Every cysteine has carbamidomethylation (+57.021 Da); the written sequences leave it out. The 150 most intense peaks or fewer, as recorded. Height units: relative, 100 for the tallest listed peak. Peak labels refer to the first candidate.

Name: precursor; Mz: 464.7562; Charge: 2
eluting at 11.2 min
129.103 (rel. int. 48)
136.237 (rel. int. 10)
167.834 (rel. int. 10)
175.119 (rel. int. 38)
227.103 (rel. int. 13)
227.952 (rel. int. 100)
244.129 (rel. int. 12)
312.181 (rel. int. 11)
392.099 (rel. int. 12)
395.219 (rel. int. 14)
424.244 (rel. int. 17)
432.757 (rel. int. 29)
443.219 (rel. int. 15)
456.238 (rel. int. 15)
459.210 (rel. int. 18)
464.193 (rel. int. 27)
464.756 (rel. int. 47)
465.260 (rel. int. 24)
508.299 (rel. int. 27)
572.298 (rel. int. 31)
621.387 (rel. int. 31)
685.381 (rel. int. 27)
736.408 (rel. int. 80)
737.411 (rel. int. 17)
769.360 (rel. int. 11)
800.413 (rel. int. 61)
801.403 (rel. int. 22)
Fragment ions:
y(1) +R: 175.119
y(2) +H: 312.181
y(3) +M(+15.99): 459.210
y(4) +L: 572.298
y(5) +I: 685.381
y(6) +D: 800.413
b(2) +KD: 244.129
y(4)-CH4SO: 508.299
y(5)-CH4SO: 621.387
y(6)-CH4SO: 736.408
b(2)-NH3: 227.103
p-CH4SO²⁺: 432.757
p-NH3²⁺: 456.238
p²⁺: 464.756
p²⁺ isotope: 465.260
y(6)-CH4SO isotope: 737.411
Candidate sequences:
#1 KDILM(+15.99)HR 0.99
Precursor mass error: +2.0 ppm
Share of listed intensity explained: 63%
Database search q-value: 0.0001
Observed mass: 927.498 Da

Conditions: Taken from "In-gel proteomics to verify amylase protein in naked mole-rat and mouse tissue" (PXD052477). Organisms in this study: Mus musculus and Heterocephalus glaber. Conditions of this sample: extract: in-gel tryptic digest. The sample was digested using trypsin. Which instrument and fragmentation? Orbitrap Exploris 480 and HCD.